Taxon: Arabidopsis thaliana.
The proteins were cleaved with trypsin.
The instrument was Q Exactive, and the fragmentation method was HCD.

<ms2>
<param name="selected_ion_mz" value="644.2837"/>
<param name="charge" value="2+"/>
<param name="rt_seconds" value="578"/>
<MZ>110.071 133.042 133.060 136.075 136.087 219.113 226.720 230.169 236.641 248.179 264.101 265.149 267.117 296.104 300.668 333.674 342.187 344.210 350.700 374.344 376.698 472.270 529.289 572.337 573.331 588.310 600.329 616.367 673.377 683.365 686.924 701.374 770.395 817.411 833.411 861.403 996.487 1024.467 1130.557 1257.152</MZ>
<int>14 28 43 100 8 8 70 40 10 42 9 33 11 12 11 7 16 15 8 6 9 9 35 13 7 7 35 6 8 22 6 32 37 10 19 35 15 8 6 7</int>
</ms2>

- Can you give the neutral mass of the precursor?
  1286.553 Da; that is (m/z − 1.00728) times 2.

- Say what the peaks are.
  y1 +N (133.060), y2 +M (264.101), b1 +(tmt)-N (344.210), b2 +Q (472.270), b3 +G (529.289), b4 +A (600.329), b5 +T (701.374), b6 +C(cam) (861.403), b7 +Y (1024.467), b5-H2O (683.365), a4 (572.337), a5 (673.377), a6 (833.411), imm C(cam) (133.042), imm Y (136.075), intact tag (230.169), a4 isotope (573.331)

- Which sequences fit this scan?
  (tmt)-NQGATC(cam)YMN
Est. probability: 99%

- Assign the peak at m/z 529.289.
  The m/z 529.289 peak is b3, meaning the first 3 residues (NQG), charge 1+.

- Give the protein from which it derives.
  Ubiquitin C-terminal hydrolase 12 (UBP12, Q9FPT1), residues 203 to 211; it is shared, with other genes numbering 6.

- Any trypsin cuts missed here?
  No site was missed.

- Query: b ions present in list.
  b1, b2, b3, b4, b5, b6 and b7.